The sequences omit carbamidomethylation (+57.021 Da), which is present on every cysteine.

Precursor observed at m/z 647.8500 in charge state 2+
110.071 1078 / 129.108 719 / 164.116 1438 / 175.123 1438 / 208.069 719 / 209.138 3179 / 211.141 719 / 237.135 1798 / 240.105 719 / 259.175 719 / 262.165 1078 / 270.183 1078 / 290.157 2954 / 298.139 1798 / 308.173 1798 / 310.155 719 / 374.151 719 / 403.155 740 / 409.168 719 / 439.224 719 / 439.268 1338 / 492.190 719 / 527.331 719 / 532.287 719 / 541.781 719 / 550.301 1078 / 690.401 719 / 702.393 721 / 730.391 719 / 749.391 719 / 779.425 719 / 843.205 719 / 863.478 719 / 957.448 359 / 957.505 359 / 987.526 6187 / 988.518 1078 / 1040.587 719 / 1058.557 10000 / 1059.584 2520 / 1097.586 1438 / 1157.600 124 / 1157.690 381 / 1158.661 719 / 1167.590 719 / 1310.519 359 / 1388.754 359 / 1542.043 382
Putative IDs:
* HVAPEAYAPLAR: 0.90
Mods: none
Calculated mass: 1293.6830 Da
Mass error: +1.9 ppm
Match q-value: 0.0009
Precursor neutral mass: 1293.685 Da
Ions assigned:
m/z 110.07: imm. H
m/z 209.14: a2
m/z 237.14: b2
m/z 290.16: b3-H2O
m/z 298.14: internal-APE
m/z 308.17: b3
m/z 439.27: y4-NH3
m/z 527.33: y5
m/z 690.40: y6
m/z 987.53: y9
m/z 1058.56: y10

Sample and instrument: Sample details: organism: Physcomitrella patens. Peptides were produced with trypsin as the protease. Instrument: TripleTOF 5600.